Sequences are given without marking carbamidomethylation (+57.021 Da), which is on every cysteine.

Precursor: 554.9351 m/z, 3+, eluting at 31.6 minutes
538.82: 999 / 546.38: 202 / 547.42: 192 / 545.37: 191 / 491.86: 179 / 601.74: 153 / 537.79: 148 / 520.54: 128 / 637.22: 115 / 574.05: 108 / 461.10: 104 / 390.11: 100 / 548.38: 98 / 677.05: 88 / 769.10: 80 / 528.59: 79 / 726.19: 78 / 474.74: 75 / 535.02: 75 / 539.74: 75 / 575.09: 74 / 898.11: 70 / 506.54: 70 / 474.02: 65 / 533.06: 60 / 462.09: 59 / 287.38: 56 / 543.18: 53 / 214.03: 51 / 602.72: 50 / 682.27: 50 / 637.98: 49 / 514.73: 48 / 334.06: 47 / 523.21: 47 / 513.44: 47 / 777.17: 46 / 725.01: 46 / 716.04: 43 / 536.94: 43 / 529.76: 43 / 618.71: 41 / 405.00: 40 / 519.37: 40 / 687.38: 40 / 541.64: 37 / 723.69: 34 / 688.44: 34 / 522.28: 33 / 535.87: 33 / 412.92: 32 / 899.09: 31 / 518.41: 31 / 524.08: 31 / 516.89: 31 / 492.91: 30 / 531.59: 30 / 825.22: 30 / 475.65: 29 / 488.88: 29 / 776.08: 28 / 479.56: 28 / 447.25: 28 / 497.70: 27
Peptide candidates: {"TH[Oxidation]ACTEPYIIATNR": 0.30, "THACTEP[Oxidation]YIIATNR": 0.05, "none of these": 0.65}
Positional isomers that this scan does not fully resolve.
Matched peaks, assuming the first:
538.82	y9²⁺
545.37	b9²⁺
601.74	b10²⁺
637.22	b11²⁺
574.05	y5
461.10	y4
390.11	y3
716.04	b6
687.38	y6

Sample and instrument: Peptides were generated by digestion with trypsin. The method of fragmentation was CID. The fragment scans are low resolution (about ±0.5 m/z).